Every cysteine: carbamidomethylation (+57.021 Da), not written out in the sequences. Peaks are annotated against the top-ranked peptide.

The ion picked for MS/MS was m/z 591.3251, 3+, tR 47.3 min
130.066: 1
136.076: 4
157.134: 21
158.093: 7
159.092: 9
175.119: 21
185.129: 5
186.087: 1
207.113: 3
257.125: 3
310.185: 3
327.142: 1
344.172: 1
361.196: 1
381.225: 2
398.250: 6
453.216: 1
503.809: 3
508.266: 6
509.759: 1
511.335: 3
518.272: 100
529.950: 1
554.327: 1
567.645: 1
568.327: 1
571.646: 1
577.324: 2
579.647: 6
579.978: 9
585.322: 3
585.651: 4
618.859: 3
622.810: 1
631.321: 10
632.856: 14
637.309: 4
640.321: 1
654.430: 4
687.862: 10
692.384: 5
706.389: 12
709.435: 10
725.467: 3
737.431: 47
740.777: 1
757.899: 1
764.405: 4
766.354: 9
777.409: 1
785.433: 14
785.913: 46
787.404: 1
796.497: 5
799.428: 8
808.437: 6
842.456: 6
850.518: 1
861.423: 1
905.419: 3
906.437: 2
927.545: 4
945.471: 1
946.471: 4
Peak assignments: 175.12 -> y1+, 361.20 -> y2+, 508.27 -> y3+, 637.31 -> y4+, 766.35 -> y5+, 518.27 -> y7++, 631.32 -> y9++, 687.86 -> y10++, 529.95 -> y12+++, 567.65 -> y13+++, 185.13 -> b2+, 398.25 -> b4+, 511.34 -> b5+, 737.43 -> b7+, 850.52 -> b8+, 503.81 -> b9++, 568.33 -> b10++, 632.86 -> b11++, 706.39 -> b12++, 799.43 -> b13++, 158.09 -> y1-NH3+, 344.17 -> y2-NH3+, 905.42 -> y6-NH3+, 453.22 -> y6-NH3++, 509.76 -> y7-NH3++, 622.81 -> y9-NH3++, 785.91 -> y12-NH3++, 842.46 -> y13-NH3++, 381.23 -> b4-NH3+, 157.13 -> a2+, 709.44 -> a7+, 585.32 -> parent-H2O+++, 585.65 -> parent-NH3+++, 159.09 -> imm(W)
Match: ALGRLPELREEFWR [confident, 99%]
Formula: C81H126N24O21 | Calculated mass: 1770.9529 Da | Species: Frankia alni | Residues the ladder does not order: G3-R4, P6-E7

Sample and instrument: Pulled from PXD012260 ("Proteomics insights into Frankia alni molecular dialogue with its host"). Organism of origin: Frankia alni ACN14a. Enzyme: trypsin. The instrument used was Q Exactive.